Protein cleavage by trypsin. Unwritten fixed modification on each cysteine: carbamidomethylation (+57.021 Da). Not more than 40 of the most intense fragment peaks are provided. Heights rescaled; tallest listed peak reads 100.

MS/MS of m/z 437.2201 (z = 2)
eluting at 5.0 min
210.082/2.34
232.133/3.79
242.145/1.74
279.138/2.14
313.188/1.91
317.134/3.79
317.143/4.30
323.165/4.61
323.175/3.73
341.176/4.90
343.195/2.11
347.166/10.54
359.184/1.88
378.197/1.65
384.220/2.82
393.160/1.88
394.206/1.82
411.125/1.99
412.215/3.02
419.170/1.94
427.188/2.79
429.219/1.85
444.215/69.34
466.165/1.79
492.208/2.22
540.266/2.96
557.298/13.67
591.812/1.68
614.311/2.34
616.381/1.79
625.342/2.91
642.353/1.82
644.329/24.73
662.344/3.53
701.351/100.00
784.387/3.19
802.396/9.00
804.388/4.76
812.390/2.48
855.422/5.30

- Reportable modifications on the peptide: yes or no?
  No reportable modification.

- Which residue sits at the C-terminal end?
  Arginine, R.

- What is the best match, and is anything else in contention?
  ATGSLPDGR
Chance of being right: 99%

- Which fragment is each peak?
  317.143 b4
347.166 y3
412.215 b5-H2O
427.188 y4-NH3
444.215 y4
557.298 y5
644.329 y6
701.351 y7
784.387 y8-H2O
802.396 y8

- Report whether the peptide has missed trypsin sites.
  It has none.

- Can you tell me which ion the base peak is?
  m/z 701.351 is identified as y7, representing the last 7 residues (GSLPDGR), charge 1+.

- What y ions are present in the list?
  y3, y4, y5, y6, y7 and y8.